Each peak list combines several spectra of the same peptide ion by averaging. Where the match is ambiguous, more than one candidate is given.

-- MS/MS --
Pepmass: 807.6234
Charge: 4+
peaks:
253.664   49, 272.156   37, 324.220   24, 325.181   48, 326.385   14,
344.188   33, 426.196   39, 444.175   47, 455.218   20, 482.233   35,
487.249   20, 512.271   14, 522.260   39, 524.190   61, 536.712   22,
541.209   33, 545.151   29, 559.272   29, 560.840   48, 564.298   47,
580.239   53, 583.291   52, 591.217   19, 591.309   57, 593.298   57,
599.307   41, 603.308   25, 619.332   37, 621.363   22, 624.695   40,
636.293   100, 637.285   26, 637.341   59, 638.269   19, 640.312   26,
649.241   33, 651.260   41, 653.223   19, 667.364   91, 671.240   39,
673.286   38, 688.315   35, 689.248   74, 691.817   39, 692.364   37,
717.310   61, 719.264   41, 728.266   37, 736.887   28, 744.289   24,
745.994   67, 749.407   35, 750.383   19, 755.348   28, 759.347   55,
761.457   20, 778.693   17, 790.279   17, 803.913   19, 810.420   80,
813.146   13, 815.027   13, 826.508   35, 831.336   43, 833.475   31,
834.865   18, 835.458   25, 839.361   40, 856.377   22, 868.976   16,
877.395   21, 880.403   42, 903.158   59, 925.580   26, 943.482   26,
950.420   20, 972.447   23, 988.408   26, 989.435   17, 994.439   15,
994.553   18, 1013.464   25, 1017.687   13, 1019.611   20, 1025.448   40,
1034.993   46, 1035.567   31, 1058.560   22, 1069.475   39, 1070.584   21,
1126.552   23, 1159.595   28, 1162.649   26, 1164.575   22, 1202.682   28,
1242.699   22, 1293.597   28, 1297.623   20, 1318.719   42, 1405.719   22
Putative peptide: EVEDSELADVAAVSAGNNYEIGNMIAEAMSK (90%)
Elemental formula: C134H215N35O53S2
Intensity explained: 14%
Order not fixed by the main ion series: E1-E6, L7-D9, V10-V13, S14-Y19, I21-G22, A26-K31
Labelled peaks:
- 636.293: y(6)
- 689.248: b(6)
- 880.403: y(8)
- 671.240: b(6)-H2O
- 1069.475: b(10)-H2O
- 749.407: y(7)
- 1293.597: y(12)
- 637.285: y(6) iso1
- 988.408: b(9)
- 1164.575: y(11)
- 950.420: y(18)++
- 994.439: y(9)

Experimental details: Sample: Zea mays. Fragmentation was carried out by CID.